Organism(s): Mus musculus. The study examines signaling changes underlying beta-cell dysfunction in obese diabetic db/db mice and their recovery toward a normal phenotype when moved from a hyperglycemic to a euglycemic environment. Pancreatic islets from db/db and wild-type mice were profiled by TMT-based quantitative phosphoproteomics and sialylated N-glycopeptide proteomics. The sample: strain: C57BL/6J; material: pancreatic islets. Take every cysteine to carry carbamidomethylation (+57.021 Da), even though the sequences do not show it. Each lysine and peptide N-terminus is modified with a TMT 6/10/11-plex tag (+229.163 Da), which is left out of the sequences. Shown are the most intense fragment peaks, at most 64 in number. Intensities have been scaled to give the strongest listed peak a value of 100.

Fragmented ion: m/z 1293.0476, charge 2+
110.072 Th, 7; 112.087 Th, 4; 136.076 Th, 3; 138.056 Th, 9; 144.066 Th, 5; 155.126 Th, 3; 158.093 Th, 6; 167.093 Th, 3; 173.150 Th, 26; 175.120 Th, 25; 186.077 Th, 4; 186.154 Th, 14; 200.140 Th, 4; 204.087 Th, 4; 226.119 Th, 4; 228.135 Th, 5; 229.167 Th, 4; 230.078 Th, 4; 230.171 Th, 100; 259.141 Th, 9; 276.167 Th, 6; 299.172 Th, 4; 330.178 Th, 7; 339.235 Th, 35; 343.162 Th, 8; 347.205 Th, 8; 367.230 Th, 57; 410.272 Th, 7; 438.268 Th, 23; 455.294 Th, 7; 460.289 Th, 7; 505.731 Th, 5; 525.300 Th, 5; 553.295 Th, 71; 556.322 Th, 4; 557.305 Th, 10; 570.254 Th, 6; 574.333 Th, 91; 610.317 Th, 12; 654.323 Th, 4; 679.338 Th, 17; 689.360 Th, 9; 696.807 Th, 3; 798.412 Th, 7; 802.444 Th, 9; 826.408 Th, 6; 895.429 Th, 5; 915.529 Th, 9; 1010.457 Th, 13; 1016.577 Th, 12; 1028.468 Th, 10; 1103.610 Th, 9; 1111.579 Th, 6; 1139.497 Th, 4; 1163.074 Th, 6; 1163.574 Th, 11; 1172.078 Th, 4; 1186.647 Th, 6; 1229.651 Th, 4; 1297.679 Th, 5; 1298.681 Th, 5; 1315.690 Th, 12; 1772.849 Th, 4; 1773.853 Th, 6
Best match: HADGS(ph)FS(ph)DEM(ox)STILDNLATR [0.35]; or HADGS(ph)FSDEM(ox)S(ph)TILDNLATR [0.35]; or HADGSFS(ph)DEM(ox)S(ph)TILDNLATR [0.25]
Too few site-determining ions to place the modification firmly.
Source protein: Pro-glucagon (Gcg, P55095)
Residues: 146-165
Fragment matches, taking the likeliest candidate:
110.072 Th, 7 [H immonium]; 112.087 Th, 4 [R-NH3 immonium]; 136.076 Th, 3 [unassigned]; 138.056 Th, 9 [unassigned]; 144.066 Th, 5 [unassigned]; 155.126 Th, 3 [unassigned]; 158.093 Th, 6 [y1-NH3]; 167.093 Th, 3 [unassigned]; 173.150 Th, 26 [unassigned]; 175.120 Th, 25 [y1]; 186.077 Th, 4 [unassigned]; 186.154 Th, 14 [unassigned]; 200.140 Th, 4 [internal NL-CO]; 204.087 Th, 4 [unassigned]; 226.119 Th, 4 [unassigned]; 228.135 Th, 5 [internal NL]; 229.167 Th, 4 [unassigned]; 230.078 Th, 4 [internal DN]; 230.171 Th, 100 [cleaved tag]; 259.141 Th, 9 [y2-NH3]; 276.167 Th, 6 [y2]; 299.172 Th, 4 [internal NLA]; 330.178 Th, 7 [y3-NH3]; 339.235 Th, 35 [a1]; 343.162 Th, 8 [internal LDN]; 347.205 Th, 8 [y3]; 367.230 Th, 57 [b1]; 410.272 Th, 7 [a2]; 438.268 Th, 23 [b2]; 455.294 Th, 7 [unassigned]; 460.289 Th, 7 [y4]; 505.731 Th, 5 [unassigned]; 525.300 Th, 5 [a3]; 553.295 Th, 71 [b3]; 556.322 Th, 4 [y5-H2O]; 557.305 Th, 10 [y5-NH3]; 570.254 Th, 6 [unassigned]; 574.333 Th, 91 [y5]; 610.317 Th, 12 [b4]; 654.323 Th, 4 [unassigned]; 679.338 Th, 17 [b5-H3PO4]; 689.360 Th, 9 [y6]; 696.807 Th, 3 [unassigned]; 798.412 Th, 7 [unassigned]; 802.444 Th, 9 [y7]; 826.408 Th, 6 [b6-H3PO4]; 895.429 Th, 5 [unassigned]; 915.529 Th, 9 [y8]; 1010.457 Th, 13 [unassigned]; 1016.577 Th, 12 [y9]; 1028.468 Th, 10 [unassigned]; 1103.610 Th, 9 [y10]; 1111.579 Th, 6 [unassigned]; 1139.497 Th, 4 [unassigned]; 1163.074 Th, 6 [unassigned]; 1163.574 Th, 11 [unassigned]; 1172.078 Th, 4 [unassigned]; 1186.647 Th, 6 [y11-CH4SO]; 1229.651 Th, 4 [unassigned]; 1297.679 Th, 5 [unassigned]; 1298.681 Th, 5 [unassigned]; 1315.690 Th, 12 [y12-CH4SO]; 1772.849 Th, 4 [unassigned]; 1773.853 Th, 6 [unassigned]